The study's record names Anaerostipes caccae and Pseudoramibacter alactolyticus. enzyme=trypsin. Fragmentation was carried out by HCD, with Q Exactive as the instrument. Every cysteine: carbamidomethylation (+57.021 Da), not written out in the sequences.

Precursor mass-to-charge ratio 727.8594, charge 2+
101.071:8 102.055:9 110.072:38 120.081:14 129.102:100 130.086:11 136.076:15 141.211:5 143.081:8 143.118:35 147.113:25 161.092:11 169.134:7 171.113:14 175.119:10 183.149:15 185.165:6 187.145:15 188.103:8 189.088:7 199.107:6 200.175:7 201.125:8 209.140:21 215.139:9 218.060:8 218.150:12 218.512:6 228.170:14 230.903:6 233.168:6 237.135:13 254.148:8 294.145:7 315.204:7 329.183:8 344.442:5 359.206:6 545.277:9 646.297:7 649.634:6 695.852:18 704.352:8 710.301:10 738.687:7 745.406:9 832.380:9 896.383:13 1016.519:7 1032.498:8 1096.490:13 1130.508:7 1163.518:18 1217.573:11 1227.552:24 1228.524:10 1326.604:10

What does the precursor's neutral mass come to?
Taking the proton mass 1.00728 off the m/z and then multiplying by 2 gives 1453.704 Da.

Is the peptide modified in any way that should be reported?
Yes. Reportable: oxidation on M8.

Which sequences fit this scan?
KVMSLWTM[+15.9949]DEAK
Probability correct: 99%
Close rivals: nothing close

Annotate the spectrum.
y1-18 at 129.10; y1 at 147.11; parent-64^2 at 695.85; b2 at 228.17; y9 at 1096.49; y7 at 896.38; y2 at 218.15; y1-17 at 130.09; y6 at 710.30; y11 at 1326.60; y7-64 at 832.38; b6 at 745.41; Imm-E at 102.06; y9-64 at 1032.50; y3-18 at 329.18; y2-17 at 201.13; a2 at 200.18; b3 at 359.21

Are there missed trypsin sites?
1, C-terminal to K1.

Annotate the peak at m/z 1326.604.
That peak, m/z 1326.604, is y11: the last 11 residues (VMSLWTMDEAK), charge 1+.

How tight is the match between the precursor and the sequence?
The theoretical value, m/z 727.8545, yields a relative error of +6.7 ppm.

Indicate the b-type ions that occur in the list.
b2, b3 and b6.